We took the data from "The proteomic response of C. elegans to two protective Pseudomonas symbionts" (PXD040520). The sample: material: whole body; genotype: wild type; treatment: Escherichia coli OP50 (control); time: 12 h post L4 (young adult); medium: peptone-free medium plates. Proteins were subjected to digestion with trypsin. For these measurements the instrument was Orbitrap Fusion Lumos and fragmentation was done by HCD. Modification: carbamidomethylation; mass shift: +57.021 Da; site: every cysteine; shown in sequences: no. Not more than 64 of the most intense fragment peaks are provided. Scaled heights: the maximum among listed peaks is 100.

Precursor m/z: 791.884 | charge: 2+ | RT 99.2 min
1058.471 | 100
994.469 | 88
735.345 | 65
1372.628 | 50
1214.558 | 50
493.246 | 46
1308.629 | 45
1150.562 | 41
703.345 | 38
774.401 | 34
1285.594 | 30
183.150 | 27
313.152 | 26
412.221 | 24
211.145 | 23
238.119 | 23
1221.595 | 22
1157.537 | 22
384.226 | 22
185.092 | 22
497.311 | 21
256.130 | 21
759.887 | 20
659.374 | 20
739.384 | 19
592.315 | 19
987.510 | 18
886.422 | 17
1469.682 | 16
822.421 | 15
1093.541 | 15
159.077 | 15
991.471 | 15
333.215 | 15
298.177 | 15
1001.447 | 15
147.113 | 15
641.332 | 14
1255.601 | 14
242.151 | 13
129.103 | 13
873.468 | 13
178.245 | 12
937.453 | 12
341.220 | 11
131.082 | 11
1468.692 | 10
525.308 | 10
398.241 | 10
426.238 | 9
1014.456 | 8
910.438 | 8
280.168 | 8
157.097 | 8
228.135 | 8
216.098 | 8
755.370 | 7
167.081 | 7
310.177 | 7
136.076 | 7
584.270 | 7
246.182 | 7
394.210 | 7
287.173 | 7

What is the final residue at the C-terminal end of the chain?
Residue: lysine (K).

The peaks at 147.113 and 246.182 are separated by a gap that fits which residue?
Gap 99.069: valine (V), residue mass 99.068.

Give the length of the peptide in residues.
Its length is 15 residues.

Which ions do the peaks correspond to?
129.103 → y1-H2O
131.082 → SA-CO internal
147.113 → y1
157.097 → GV internal
159.077 → SA internal
167.081 → PS-H2O internal
183.150 → a2
185.092 → PS internal
211.145 → b2
216.098 → SAG internal
228.135 → AGV internal
238.119 → PSA-H2O internal
246.182 → y2
256.130 → PSA internal
280.168 → b3-H2O
298.177 → b3
313.152 → PSAG internal
333.215 → y3
398.241 → a5
412.221 → PSAGV internal
426.238 → b5
493.246 → y4
497.311 → a6
525.308 → b6
592.315 → y5
703.345 → y14-CH4SO^2+
735.345 → y14^2+
739.384 → y6
759.887 → p-CH4SO^2+
822.421 → y7-CH4SO
886.422 → y7
937.453 → y8-CH4SO
994.469 → y9-CH4SO
1001.447 → y8
1058.471 → y9
1093.541 → y10-CH4SO
1150.562 → y11-CH4SO
1157.537 → y10
1214.558 → y11
1221.595 → y12-CH4SO
1285.594 → y12
1308.629 → y13-CH4SO
1372.628 → y13
1469.682 → y14

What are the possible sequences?
LPSAGVGDM[Oxidation]FVCSVK
Est. probability: 0.99

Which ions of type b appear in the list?
b2, b3, b5 and b6.